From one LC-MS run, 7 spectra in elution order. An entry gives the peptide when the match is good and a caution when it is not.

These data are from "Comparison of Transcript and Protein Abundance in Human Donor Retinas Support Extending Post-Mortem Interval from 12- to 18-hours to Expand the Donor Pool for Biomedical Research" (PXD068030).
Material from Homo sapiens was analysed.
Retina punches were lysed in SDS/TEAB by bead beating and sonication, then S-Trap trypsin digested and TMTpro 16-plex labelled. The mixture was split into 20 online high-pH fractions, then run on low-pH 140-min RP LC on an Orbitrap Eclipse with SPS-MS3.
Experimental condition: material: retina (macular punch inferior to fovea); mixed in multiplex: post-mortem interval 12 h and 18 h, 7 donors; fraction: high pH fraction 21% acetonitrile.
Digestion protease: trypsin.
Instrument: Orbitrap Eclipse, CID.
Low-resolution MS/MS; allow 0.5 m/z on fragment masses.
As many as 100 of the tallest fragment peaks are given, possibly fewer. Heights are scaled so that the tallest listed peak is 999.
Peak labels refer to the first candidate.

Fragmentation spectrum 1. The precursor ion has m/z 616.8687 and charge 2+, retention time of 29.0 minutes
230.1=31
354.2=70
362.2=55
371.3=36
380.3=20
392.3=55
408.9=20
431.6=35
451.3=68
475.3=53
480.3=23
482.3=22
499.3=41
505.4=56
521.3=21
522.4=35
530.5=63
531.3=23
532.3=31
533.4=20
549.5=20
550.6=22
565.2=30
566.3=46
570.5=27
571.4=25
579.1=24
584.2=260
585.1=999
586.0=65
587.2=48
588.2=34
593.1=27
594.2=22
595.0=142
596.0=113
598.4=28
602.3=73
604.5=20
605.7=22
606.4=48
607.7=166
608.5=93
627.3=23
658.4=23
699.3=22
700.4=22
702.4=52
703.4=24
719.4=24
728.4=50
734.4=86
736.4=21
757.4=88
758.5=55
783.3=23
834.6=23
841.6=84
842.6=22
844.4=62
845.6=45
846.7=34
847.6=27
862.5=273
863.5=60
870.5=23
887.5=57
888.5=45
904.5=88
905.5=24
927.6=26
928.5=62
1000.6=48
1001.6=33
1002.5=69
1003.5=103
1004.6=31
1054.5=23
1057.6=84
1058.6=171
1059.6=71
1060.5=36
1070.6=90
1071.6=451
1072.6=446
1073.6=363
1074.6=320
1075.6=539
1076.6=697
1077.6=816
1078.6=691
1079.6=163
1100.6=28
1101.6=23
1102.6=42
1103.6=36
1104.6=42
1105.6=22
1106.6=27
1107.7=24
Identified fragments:
- y3, 371.3
- y4, 499.3
- y5, 627.3
- y6, 728.4
- y7, 841.6
- b1, 392.3
- b2, 505.4
- b3, 606.4
- b4, 734.4
- b5, 862.5
- b7, 1058.6
- b5-18, 844.4
- precursor-18^2, 607.7
- y7 M+1, 842.6
- b5 M+1, 863.5
- b7 M+1, 1059.6
Possible peptides: {"(tmtpro)-SLTQQPVR": 0.85, "anything else": 0.15}
Modified residues: a TMTpro tag on the N-terminus; Precursor neutral mass: 1231.723 Da

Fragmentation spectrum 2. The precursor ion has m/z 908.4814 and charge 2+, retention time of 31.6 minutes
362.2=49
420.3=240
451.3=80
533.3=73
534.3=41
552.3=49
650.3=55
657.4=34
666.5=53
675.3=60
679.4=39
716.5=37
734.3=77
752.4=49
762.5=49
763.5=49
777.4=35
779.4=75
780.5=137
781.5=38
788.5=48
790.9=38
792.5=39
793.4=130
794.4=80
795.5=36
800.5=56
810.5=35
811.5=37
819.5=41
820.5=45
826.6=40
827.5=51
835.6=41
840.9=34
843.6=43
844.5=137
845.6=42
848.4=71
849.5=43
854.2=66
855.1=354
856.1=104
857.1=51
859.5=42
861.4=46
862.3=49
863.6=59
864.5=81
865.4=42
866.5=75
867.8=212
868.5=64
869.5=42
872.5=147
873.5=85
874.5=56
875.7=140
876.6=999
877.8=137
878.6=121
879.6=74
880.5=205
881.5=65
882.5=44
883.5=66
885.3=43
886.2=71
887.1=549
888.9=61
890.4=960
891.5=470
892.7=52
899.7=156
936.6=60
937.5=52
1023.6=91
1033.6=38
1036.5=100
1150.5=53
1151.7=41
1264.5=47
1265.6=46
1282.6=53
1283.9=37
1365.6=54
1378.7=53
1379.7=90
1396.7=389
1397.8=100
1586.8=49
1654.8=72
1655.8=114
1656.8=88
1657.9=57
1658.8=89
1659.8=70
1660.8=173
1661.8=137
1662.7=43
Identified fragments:
- y1, 451.3
- y3, 666.5
- y4, 780.5
- y6, 936.6
- y7, 1023.6
- y9, 1282.6
- y10, 1396.7
- b1, 420.3
- b4, 793.4
- b5, 880.5
- b7, 1036.5
- b8, 1150.5
- b9, 1264.5
- b10, 1365.6
- y4-18, 762.5
- y10-18, 1378.7
- y10-17, 1379.7
- precursor-18^2, 899.7
- y4 M+1, 781.5
- b4 M+1, 794.4
- b5 M+1, 881.5
- y10 M+1, 1397.8
Possible peptides: {"(tmtpro)-N(deam)NMQSGVNNTK(tmtpro)": 0.90, "(tmtpro)-NN(deam)MQSGVNNTK(tmtpro)": 0.05}
The doubt is over which residue is modified.
Modified residues: a TMTpro tag on the N-terminus, deamidation on N1 and a TMTpro tag on K11; Precursor neutral mass: 1814.948 Da

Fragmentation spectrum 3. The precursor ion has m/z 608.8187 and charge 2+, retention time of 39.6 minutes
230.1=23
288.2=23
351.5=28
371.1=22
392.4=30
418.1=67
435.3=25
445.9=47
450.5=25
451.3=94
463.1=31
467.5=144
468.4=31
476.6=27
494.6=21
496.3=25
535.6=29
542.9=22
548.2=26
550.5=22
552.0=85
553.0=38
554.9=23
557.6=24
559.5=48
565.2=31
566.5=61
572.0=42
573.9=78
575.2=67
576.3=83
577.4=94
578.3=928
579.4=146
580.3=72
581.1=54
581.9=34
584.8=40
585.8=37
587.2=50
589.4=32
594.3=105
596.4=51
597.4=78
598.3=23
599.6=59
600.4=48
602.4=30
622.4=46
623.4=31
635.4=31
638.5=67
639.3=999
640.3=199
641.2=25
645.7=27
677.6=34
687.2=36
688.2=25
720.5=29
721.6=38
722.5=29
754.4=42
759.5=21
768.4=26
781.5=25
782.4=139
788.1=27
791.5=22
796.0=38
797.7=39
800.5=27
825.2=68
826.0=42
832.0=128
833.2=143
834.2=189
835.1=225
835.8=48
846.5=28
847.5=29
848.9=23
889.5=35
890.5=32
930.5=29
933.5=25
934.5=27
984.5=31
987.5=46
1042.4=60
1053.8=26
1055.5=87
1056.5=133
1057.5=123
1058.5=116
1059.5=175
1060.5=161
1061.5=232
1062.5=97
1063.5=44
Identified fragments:
- y5, 639.3
- b1, 392.4
- b3, 578.3
- b4, 635.4
- b5, 782.4
- b7, 1042.4
- b3 M+1, 579.4
- y5 M+1, 640.3
Possible peptides: {"(tmtpro)-SAN(deam)GFPYR": 0.99}
Modified residues: a TMTpro tag on the N-terminus and deamidation on N3; Precursor neutral mass: 1215.623 Da

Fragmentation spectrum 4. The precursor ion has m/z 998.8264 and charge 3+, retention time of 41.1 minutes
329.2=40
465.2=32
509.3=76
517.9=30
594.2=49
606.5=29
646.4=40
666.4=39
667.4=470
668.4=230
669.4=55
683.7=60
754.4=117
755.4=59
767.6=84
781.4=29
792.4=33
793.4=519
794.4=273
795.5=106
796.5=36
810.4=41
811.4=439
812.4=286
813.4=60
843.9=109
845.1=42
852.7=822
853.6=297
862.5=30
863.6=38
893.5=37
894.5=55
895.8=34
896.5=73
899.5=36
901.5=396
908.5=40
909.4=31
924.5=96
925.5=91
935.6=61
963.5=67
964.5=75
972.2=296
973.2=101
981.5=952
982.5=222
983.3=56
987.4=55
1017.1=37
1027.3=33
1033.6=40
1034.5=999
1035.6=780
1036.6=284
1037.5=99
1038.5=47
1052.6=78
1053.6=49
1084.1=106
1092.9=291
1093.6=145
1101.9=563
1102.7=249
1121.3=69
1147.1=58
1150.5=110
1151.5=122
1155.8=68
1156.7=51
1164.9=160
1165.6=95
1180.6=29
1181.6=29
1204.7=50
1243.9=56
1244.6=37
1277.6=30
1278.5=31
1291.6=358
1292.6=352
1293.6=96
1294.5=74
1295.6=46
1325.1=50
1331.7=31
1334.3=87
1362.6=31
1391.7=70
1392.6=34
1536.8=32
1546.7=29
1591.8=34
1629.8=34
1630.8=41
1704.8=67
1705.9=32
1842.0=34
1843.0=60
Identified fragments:
- y3, 329.2
- y7, 667.4
- y8, 754.4
- y9, 811.4
- y10, 924.5
- y12, 1052.6
- y13, 1180.6
- y17^2, 767.6
- y19^2, 852.7
- y25^2, 1101.9
- b2, 509.3
- b5, 793.4
- b7, 963.5
- b8, 1034.5
- b10, 1204.7
- b11, 1291.6
- b15, 1629.8
- b23^2, 1164.9
- b18^2 or y22-18^2, 972.2
- b21^2 or y25-18^2, 1092.9
- y7 M+1, 668.4
- y8 M+1, 755.4
- y9 M+1, 812.4
- b8 M+1, 1035.6
- y12 M+1, 1053.6
- b11 M+1, 1292.6
- b15 M+1, 1630.8
Possible peptides: {"(tmtpro)-GFP(ox)GNP(ox)GAP(ox)GSP(ox)GPAGQQGAIGSP(ox)GPAGPR": 0.60, "anything else": 0.40}
Precursor neutral mass: 2993.457 Da

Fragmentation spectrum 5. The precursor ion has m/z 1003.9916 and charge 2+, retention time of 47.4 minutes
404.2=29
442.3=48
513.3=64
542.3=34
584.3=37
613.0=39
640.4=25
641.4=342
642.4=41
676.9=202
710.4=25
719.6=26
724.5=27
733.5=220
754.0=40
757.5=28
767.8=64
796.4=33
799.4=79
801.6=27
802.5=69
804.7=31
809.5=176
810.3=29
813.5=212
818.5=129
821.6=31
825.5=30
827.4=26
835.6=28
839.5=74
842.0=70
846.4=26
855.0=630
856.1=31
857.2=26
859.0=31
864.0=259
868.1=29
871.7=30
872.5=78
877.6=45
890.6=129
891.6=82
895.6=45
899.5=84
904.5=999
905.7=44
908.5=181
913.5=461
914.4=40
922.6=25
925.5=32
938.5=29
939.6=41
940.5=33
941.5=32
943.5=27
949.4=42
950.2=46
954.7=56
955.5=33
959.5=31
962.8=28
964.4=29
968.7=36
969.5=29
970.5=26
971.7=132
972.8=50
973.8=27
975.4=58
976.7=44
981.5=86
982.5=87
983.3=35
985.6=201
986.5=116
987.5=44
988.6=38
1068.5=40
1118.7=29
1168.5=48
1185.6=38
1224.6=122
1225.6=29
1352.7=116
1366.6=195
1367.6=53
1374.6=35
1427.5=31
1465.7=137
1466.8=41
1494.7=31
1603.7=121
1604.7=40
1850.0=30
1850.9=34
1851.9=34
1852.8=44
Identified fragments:
- y4, 542.3
- y10, 1168.5
- y12, 1366.6
- y13, 1494.7
- b1, 442.3
- b2, 513.3
- b3, 641.4
- b5, 839.5
- b9, 1224.6
- b10, 1352.7
- b10^2, 676.9
- b11, 1465.7
- b11^2, 733.5
- b12^2, 813.5
- b13^2, 864.0
- b14^2, 913.5
- b6-18, 981.5
- b6-17, 982.5
- b13-18^2, 855.0
- b14-18^2, 904.5
- a4, 710.4
- b3 M+1, 642.4
- b9 M+1, 1225.6
- y12 M+1, 1367.6
- b11 M+1, 1466.8
Possible peptides: {"(tmtpro)-HAQPTC(cam)PGAQLC(cam)TVY": 0.99}
Modified residues: a TMTpro tag on the N-terminus, carbamidomethylation on C6 and carbamidomethylation on C12; Precursor neutral mass: 2005.969 Da

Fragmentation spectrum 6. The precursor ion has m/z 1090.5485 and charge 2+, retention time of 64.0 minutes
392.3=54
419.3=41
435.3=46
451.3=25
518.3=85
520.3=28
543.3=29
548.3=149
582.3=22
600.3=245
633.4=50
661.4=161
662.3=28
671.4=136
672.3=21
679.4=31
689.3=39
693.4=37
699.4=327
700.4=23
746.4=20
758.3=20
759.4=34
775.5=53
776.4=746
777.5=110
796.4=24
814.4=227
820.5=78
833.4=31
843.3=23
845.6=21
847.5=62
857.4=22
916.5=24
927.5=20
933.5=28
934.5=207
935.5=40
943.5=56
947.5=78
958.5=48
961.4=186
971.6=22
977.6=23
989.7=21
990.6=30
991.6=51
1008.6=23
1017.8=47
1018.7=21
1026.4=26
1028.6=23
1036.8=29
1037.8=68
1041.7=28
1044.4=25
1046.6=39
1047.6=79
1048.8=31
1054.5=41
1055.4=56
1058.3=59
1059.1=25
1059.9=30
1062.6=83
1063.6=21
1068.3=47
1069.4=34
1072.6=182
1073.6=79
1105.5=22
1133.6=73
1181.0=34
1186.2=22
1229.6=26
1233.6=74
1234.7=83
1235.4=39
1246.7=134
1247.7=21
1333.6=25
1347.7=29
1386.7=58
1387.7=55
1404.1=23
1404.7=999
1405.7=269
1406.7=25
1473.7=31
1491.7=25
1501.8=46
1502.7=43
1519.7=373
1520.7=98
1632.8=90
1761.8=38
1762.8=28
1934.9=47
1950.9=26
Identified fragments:
- y6, 689.3
- y8, 847.5
- y9, 934.5
- y10, 1047.6
- y11, 1233.6
- y12, 1347.7
- y13, 1404.7
- y14, 1519.7
- y15, 1632.8
- y16, 1761.8
- b1, 419.3
- b2, 548.3
- b3, 661.4
- b5, 833.4
- b6, 947.5
- b7, 1133.6
- b8, 1246.7
- b9, 1333.6
- b11, 1491.7
- b15, 1934.9
- y6-18, 671.4
- y9-18, 916.5
- y14-18, 1501.8
- b8-17, 1229.6
- b11-18, 1473.7
- a2, 520.3
- a3, 633.4
- a7, 1105.5
- y7 or b4, 776.4
- b3 M+1, 662.3
- y9 M+1, 935.5
- b8 M+1, 1247.7
- y13 M+1, 1405.7
- y14 M+1, 1520.7
- y16 M+1, 1762.8
Possible peptides: {"(tmtpro)-NEIN(deam)GNWISASSINEAR": 0.50, "anything else": 0.50}
Precursor neutral mass: 2179.082 Da

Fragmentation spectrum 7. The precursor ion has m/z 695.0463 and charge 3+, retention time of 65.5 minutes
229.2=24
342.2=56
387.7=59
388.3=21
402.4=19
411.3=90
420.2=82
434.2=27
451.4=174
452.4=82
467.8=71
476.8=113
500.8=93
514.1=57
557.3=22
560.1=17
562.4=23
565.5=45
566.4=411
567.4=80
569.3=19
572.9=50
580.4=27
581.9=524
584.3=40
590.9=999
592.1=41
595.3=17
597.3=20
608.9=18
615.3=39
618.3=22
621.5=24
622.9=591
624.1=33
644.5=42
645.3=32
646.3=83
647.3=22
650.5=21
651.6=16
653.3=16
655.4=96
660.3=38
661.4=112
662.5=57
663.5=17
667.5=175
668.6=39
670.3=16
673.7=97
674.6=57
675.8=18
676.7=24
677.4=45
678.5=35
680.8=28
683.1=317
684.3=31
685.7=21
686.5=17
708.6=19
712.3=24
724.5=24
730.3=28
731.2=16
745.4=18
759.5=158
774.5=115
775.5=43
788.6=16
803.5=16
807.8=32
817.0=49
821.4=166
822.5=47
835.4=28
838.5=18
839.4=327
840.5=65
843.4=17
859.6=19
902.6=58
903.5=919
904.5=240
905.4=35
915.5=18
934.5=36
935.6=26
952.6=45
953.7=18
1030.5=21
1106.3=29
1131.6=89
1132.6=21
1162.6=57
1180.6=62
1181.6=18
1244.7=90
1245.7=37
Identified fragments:
- y1, 451.4
- y2, 566.4
- y3, 667.5
- y4, 724.5
- y5, 839.4
- y5^2, 420.2
- y6, 952.6
- y6^2, 476.8
- y8, 1180.6
- y8^2, 590.9
- y9^2, 655.4
- b1, 434.2
- b2, 562.4
- b3, 661.4
- b4, 774.5
- b5, 903.5
- b6^2, 500.8
- b7, 1131.6
- b8, 1244.7
- b8^2, 622.9
- b11^2, 759.5
- y5-18, 821.4
- y6-18, 934.5
- y8-18, 1162.6
- y8-18^2, 581.9
- y9-18^2, 646.3
- y2 M+1, 567.4
- b3 M+1, 662.5
- y3 M+1, 668.6
- b4 M+1, 775.5
- y5 M+1, 840.5
- b5 M+1, 904.5
- y6-18 M+1, 935.6
- y6 M+1, 953.7
- b7 M+1, 1132.6
- y8 M+1, 1181.6
- b8 M+1, 1245.7
Possible peptides: {"(tmtpro)-EQVLEPMLN(deam)GTDK(tmtpro)": 0.99}
Modified residues: a TMTpro tag on the N-terminus, deamidation on N9 and a TMTpro tag on K13; Precursor neutral mass: 2082.117 Da